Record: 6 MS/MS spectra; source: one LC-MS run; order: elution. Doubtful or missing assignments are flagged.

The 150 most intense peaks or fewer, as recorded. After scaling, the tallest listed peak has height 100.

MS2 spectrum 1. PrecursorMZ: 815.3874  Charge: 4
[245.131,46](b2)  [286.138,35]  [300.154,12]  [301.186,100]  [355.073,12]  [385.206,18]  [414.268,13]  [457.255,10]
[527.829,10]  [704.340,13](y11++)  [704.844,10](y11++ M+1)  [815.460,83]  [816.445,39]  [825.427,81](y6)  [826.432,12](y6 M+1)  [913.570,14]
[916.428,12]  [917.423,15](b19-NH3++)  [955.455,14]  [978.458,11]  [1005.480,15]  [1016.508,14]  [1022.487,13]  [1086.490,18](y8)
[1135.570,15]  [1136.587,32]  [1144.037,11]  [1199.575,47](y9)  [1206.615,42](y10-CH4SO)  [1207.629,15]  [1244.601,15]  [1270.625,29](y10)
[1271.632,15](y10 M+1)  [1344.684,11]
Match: MISQGTAGEGDKDTFVAAAHALNM[+15.9949]PYYQVR picked at isotope +1 [45%] or MISQ[+0.9840]GTAGEGDKDTFVAAAHALNM[+15.9949]PYYQVR [15%] or anything else [40%]

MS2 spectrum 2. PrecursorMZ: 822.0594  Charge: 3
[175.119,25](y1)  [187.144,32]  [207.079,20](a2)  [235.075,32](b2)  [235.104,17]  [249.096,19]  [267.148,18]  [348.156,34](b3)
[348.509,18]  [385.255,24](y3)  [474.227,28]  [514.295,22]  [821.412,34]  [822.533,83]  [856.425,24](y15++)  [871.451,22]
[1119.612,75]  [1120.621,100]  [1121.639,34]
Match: M[+15.9949]SLQEFLENNEGIDNGRDLPR picked at isotope +1 [75%] or anything else [25%]

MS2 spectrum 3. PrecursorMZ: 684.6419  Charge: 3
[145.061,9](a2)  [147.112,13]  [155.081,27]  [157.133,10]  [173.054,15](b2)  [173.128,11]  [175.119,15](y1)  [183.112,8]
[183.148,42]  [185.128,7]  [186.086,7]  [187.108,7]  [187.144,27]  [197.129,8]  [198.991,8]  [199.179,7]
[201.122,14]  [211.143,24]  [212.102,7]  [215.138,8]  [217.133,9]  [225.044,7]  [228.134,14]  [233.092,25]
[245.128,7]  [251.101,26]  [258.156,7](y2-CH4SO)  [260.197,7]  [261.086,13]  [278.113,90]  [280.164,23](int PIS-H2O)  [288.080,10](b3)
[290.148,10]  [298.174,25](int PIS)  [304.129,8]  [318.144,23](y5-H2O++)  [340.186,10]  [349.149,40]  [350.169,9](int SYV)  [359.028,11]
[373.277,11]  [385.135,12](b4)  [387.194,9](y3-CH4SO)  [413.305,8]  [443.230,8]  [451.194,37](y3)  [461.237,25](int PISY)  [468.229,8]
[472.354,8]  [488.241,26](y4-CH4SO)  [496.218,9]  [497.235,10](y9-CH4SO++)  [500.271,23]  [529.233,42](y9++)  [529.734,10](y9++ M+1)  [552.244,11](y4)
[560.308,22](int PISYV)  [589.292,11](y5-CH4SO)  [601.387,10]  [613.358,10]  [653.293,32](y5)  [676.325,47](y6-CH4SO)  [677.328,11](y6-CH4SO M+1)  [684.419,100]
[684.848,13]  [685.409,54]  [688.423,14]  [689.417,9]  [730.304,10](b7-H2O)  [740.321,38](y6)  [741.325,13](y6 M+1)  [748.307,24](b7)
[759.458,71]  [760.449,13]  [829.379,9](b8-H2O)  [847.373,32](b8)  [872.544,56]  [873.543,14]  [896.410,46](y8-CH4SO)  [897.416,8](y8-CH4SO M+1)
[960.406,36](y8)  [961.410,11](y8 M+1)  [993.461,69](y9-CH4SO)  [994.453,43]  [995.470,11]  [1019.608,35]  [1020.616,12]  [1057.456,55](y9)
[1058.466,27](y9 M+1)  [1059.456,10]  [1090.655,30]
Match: DGDPISYVFPGYSTTEM[+15.9949]R picked at isotope +1 [99%]

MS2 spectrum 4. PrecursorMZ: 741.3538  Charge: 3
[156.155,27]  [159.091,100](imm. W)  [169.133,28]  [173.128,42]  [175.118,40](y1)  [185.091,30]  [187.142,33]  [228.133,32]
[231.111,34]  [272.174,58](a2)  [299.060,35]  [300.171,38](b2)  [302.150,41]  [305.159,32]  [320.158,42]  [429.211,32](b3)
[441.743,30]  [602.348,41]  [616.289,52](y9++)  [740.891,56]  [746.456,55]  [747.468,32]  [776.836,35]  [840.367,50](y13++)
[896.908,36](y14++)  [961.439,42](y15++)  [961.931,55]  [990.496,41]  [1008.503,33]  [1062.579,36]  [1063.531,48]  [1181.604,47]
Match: IWEIGFEDVRDQWNEER picked at isotope +1 [90%]

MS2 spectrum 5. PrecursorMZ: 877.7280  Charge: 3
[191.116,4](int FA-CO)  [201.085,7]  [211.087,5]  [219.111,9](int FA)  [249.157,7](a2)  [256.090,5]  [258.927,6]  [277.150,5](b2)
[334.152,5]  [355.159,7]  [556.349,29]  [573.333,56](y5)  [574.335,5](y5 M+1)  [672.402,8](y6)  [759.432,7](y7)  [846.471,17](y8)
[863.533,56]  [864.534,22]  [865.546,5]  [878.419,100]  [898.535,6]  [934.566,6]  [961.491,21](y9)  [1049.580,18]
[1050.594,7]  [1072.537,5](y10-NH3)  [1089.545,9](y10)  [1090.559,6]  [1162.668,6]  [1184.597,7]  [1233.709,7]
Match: IYDQSFASC[+45.9877]LM[+15.9949]GYQDSSVPSTIR picked at isotope +1 [90%]

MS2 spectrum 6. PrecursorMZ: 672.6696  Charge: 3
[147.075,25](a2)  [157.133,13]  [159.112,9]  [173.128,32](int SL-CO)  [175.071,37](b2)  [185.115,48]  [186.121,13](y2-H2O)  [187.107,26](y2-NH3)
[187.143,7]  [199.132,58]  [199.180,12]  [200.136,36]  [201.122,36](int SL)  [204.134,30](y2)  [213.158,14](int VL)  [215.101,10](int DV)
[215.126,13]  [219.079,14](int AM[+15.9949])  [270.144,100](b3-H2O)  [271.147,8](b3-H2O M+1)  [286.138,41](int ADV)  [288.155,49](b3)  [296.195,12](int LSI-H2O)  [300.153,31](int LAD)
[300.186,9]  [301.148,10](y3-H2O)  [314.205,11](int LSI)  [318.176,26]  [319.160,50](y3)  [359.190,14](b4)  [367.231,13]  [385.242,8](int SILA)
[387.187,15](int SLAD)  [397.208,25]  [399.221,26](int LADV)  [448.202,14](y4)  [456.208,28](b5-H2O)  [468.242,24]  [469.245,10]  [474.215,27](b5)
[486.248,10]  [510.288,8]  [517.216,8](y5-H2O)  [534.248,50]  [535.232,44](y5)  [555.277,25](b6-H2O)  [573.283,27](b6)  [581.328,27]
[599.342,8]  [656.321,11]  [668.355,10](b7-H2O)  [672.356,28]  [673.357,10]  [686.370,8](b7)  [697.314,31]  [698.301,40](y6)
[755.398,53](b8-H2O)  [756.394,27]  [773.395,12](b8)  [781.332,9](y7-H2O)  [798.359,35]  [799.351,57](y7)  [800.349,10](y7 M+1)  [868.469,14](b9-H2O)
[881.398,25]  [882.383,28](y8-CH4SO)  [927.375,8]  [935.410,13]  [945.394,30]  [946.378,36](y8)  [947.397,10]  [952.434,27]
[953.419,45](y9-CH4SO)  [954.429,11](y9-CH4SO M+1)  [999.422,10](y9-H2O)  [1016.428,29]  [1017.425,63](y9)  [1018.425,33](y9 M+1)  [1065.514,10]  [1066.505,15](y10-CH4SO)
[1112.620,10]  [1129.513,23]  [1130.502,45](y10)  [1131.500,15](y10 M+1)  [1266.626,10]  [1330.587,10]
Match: SSLADVLSILAM[+15.9949]TYSEN[+0.9840]GK [85%] or SSLADVLSILAM[+15.9949]TYSENGK picked at isotope +1 [5%]

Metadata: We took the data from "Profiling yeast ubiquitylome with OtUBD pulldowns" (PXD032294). The material is from Saccharomyces cerevisiae. Yeast grown in YPD to mid-log phase and lysed by cryogrinding with NEM. Lysate was native or urea-denatured, then pulled down with OtUBD or control resin and eluted with glycine pH 2.5. Proteins were MMTS-alkylated, trypsin-digested and analysed by LC-MS/MS on a Q Exactive. Sample conditions: material: whole cell lysate, affinity pulldown eluate; medium: YPD; time: mid-exponential phase. Digestion of the proteins employed trypsin. Mass spectrometer used: Q Exactive.